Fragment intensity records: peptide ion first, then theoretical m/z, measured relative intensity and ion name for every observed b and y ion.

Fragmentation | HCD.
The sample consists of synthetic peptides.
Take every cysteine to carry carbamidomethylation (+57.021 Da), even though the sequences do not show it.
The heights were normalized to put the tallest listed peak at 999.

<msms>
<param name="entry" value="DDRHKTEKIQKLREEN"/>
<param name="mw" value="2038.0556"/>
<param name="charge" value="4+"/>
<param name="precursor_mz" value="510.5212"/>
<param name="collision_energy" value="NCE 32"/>
<MZ>133.061 326.662 377.186 387.162 460.585 505.754 505.954 524.221 547.247 562.296 579.336 593.327 626.326 636.341 643.857 652.316 660.331 694.381 788.426</MZ>
<int>285 523 48 95 143 48 95 190 48 48 48 999 48 143 95 48 143 333 95</int>
<ion>"y1+" "b5++" "b6++" "b3+" "b11+++" "b8++" "y12+++" "b4+" "y4+" "b9++" "y9++" "b14+++" "b10++" "b15+++" "y10++" "b5+" "y5+" "y11++" "y6+"</ion>
</msms>

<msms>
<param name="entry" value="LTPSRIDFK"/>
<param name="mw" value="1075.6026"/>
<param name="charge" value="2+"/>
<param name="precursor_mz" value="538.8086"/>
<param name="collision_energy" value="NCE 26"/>
<MZ>147.113 215.139 294.181 431.743 482.267 765.425 783.436 862.478 930.504 963.526</MZ>
<int>70 270 599 999 120 30 569 739 40 10</int>
<ion>"y1+" "b2+" "y2+" "y7++" "y8++" "y6+" "b7+" "y7+" "b8+" "y8+"</ion>
</msms>

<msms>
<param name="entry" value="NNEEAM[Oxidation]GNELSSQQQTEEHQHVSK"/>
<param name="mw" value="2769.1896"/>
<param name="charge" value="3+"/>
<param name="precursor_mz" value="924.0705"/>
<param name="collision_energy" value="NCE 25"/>
<MZ>229.093 234.145 358.136 487.178 547.765 558.215 705.251 735.390 783.369 826.885 883.427 947.948 1004.970 1033.480 1106.998 1142.517 1207.038 1271.559</MZ>
<int>384 38 320 218 51 166 51 38 154 346 295 128 179 999 577 833 819 423</int>
<ion>"b2+" "y2+" "b3+" "b4+" "y9++" "b5+" "b6+" "y6+" "y13++" "y14++" "y15++" "y16++" "y17++" "y18++" "y19++" "y20++" "y21++" "y22++"</ion>
</msms>

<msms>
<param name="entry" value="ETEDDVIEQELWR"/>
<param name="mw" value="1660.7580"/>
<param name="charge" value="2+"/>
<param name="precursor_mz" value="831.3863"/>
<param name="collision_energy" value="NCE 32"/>
<MZ>175.119 231.098 361.198 474.282 590.194 603.325 689.262 731.383 802.346 860.426 973.510 1072.579 1187.605 1302.632 1431.675</MZ>
<int>150 80 150 130 80 150 50 280 20 759 999 210 170 190 80</int>
<ion>"y1+" "b2+" "y2+" "y3+" "b5+" "y4+" "b6+" "y5+" "b7+" "y6+" "y7+" "y8+" "y9+" "y10+" "y11+"</ion>
</msms>

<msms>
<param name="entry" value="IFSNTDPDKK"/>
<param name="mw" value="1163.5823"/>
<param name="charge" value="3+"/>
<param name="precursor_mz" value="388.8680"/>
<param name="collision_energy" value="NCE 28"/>
<MZ>147.113 244.147 261.160 275.208 348.192 352.185 390.235 409.206 452.722 462.235 487.287 526.256 563.282 602.314 703.362 817.405 904.437</MZ>
<int>120 320 160 390 30 20 80 150 470 30 999 529 30 180 300 240 200</int>
<ion>"y1+" "y4++" "b2+" "y2+" "b3+" "y6++" "y3+" "y7++" "y8++" "b4+" "y4+" "y9++" "b5+" "y5+" "y6+" "y7+" "y8+"</ion>
</msms>

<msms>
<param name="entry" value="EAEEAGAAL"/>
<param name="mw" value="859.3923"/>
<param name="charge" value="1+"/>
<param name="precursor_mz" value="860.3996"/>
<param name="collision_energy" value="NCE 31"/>
<MZ>201.087 203.139 330.130 402.235 459.172 530.209 587.231 658.268 729.305</MZ>
<int>759 130 999 120 230 140 350 500 180</int>
<ion>"b2+" "y2+" "b3+" "y5+" "b4+" "b5+" "b6+" "b7+" "b8+"</ion>
</msms>